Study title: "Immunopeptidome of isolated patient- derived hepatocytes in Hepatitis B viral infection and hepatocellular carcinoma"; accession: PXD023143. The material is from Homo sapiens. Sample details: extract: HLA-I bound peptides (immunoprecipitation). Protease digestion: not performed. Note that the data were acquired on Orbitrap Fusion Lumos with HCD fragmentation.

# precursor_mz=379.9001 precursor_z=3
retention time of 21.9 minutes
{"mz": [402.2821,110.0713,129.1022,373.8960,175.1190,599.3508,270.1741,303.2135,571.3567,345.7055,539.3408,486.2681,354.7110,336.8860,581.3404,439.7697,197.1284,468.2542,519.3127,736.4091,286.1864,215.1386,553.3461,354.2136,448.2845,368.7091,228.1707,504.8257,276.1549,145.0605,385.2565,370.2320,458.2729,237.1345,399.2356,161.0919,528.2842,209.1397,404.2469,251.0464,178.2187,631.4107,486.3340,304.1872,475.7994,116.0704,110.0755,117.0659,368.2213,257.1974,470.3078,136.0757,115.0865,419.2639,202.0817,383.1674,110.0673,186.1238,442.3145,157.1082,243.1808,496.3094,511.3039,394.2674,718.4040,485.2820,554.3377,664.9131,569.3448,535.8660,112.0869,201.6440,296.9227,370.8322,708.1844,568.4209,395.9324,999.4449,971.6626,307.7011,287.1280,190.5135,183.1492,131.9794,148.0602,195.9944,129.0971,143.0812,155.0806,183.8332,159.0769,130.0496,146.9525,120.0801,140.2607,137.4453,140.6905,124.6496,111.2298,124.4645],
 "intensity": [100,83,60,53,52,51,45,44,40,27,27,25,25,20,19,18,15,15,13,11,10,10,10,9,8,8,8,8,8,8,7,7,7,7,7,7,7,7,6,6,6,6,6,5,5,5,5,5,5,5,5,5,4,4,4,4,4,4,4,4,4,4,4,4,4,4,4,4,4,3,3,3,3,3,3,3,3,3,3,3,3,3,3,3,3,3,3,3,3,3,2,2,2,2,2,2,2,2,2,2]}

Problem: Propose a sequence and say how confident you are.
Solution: EIRSIHVKR
Estimated confidence: 99%

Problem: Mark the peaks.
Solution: 175.1190 is y1 +R; 303.2135 is y2 +K; 402.2821 is y3 +V; 201.6440 is y3(2+); 539.3408 is y4 +H; 270.1741 is y4(2+); 370.2320 is y6(2+) +SI; 448.2845 is y7(2+) +R; 504.8257 is y8(2+) +I; 336.8860 is y8(3+); 399.2356 is b3 +EIR; 486.2681 is b4 +S; 599.3508 is b5 +I; 736.4091 is b6 +H; 368.7091 is b6(2+); 157.1082 is y1-H2O; 286.1864 is y2-NH3; 385.2565 is y3-NH3; 439.7697 is y7-NH3(2+); 496.3094 is y8-NH3(2+); 468.2542 is b4-H2O; 581.3404 is b5-H2O; 718.4040 is b6-H2O; 215.1386 is a2; 458.2729 is a4; 571.3567 is a5; 373.8960 is p-H2O(3+); 569.3448 is p(2+); 209.1397 is HV-CO internal; 228.1707 is VK internal; 237.1345 is HV internal; 470.3078 is IRSI internal; 110.0713 is Imm-H; 112.0869 is Imm-R-NH3